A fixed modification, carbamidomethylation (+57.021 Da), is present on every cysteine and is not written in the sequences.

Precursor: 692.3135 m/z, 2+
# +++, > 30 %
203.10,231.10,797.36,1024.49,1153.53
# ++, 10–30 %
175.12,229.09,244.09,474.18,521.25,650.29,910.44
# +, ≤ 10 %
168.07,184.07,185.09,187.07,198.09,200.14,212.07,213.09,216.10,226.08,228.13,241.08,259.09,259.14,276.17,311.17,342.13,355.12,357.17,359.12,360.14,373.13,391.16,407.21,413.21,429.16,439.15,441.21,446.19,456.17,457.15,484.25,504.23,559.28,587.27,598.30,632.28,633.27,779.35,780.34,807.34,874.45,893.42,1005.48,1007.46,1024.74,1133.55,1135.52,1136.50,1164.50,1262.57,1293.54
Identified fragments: 175.12 (y1 +R); 276.17 (y2 +T); 407.21 (y3 +M); 521.25 (y4 +N); 650.29 (y5 +E); 797.36 (y6 +F); 910.44 (y7 +I); 1024.49 (y8 +N); 1153.53 (y9 +E); 231.10 (b2 +TE); 360.14 (b3 +E); 474.18 (b4 +N); 587.27 (b5 +I); 259.14 (y2-NH3); 504.23 (y4-NH3); 632.28 (y5-H2O); 633.27 (y5-NH3); 779.35 (y6-H2O); 780.34 (y6-NH3); 893.42 (y7-NH3); 1007.46 (y8-NH3); 1135.52 (y9-H2O); 1136.50 (y9-NH3); 213.09 (b2-H2O); 342.13 (b3-H2O); 456.17 (b4-H2O); 203.10 (a2); 446.19 (a4); 200.14 (int(NI-CO)); 216.10 (int(EN-CO)); 226.08 (int(EN-H2O)); 228.13 (int(NI)); 241.08 (int(EE-H2O)); 244.09 (int(EN)); 259.09 (int(EE)); 355.12 (int(EEN-H2O)); 357.17 (int(ENI)); 373.13 (int(EEN)); 391.16 (int(FEN))
Suggested sequence: TEENIFENMTR (0.99)
PTMs: none; Chemical formula: C57H90N16O22S; Calculated mass: 1382.6136 Da; Intensity explained: 84%; Bond coverage: 9 of 10; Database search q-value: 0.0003; Observed mass: 1382.612 Da; Order taken from the database: T1-E2
Further peaks fit a co-eluting peptide: NNIGADDIEQMYLNAHEK, 3+, precursor 692.32. Ions: 229.09 (b2); 484.25 (y4); 598.30 (y5); 874.45 (y7); 1005.48 (y8)

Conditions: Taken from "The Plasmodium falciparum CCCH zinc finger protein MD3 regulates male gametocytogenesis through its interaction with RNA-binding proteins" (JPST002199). The study asks how the CCCH zinc finger protein MD3 controls male gametocyte development in Plasmodium falciparum. Proximity labelling (BioID) of MD3 in gametocytes, followed by mass spectrometry of the biotinylated proteins, was used to map its interaction network. Sample conditions: organism: Plasmodium falciparum. Peptides were generated by digestion with trypsin. Acquired with HCD fragmentation.